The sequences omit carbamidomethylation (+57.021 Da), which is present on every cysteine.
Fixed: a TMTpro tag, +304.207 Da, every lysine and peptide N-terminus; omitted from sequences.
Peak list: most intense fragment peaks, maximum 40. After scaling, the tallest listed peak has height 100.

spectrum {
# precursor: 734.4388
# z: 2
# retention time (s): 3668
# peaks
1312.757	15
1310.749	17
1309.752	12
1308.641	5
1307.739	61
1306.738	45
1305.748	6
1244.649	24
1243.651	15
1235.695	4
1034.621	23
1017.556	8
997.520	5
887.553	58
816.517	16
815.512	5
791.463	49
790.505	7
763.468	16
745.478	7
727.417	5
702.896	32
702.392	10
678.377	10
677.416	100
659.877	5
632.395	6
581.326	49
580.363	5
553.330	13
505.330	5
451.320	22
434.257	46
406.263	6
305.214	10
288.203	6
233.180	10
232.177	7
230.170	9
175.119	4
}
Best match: EFPLPEK (0.99)
PTMs: only the fixed ones; Molecular formula: C57[13C]14H112N10[15N]4O18; Monoisotopic mass: 1466.8630 Da; Backbone bonds with an ion: 6 of 6; Organism: Mus musculus; Observed mass: 1466.863 Da; Residues the ladder does not order: none
Fragment assignments: 305.214 (whole tag); 406.263 (a1); 434.257 (b1); 451.320 (y1); 553.330 (a2); 580.363 (y2); 581.326 (b2); 677.416 (y3); 678.377 (b3); 763.468 (a4); 790.505 (y4); 791.463 (b4); 887.553 (y5); 1017.556 (b6); 1034.621 (y6)

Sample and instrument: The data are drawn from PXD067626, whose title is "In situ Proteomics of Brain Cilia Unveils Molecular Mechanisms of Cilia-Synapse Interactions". Sample origin: Mus musculus. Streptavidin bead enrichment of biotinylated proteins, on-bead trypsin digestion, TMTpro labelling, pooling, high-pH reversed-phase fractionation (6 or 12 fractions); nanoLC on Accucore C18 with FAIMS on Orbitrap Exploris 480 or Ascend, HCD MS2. The proteins had been digested by trypsin. MS2 fragmentation method: HCD.